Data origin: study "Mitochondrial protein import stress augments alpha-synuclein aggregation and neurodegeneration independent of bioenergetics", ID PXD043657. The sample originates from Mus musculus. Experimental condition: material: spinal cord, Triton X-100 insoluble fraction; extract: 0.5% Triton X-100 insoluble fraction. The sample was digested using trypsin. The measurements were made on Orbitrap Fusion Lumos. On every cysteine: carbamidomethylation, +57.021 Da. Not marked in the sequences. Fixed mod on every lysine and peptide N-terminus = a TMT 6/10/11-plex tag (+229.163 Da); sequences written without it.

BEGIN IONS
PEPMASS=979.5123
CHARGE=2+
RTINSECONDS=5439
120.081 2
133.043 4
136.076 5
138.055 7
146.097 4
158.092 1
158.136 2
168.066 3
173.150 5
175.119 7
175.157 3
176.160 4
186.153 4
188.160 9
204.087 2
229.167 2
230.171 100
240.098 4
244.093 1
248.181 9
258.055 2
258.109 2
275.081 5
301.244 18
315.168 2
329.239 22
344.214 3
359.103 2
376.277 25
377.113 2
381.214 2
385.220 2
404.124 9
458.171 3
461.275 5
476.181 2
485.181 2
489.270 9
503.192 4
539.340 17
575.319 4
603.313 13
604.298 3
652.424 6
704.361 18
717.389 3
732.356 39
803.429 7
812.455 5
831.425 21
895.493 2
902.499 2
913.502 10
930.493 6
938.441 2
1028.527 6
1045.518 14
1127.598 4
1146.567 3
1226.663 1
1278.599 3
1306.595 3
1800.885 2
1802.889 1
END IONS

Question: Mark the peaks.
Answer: 133.043 (imm(C(cam))); 136.076 (imm(Y)); 230.171 (tag ion); 244.093 (NE internal); 275.081 (CN internal); 301.244 (a1); 329.239 (b1); 359.103 (DTC-H2O internal); 376.277 (y1); 377.113 (DTC internal); 404.124 (CNE internal); 461.275 (a2); 476.181 (VDTC internal); 489.270 (b2); 503.192 (CNEV internal); 539.340 (y2); 575.319 (a3); 603.313 (b3); 652.424 (y3); 704.361 (a4); 732.356 (b4); 803.429 (a5); 812.455 (y4); 831.425 (b5); 895.493 (y5-H2O); 902.499 (a6); 913.502 (y5); 930.493 (b6); 1028.527 (y6); 1045.518 (b7); 1127.598 (y7); 1146.567 (b8); 1226.663 (y8); 1278.599 (a9); 1306.595 (b9)

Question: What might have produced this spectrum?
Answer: VCNEVVDTCLYK
Conf.: 99%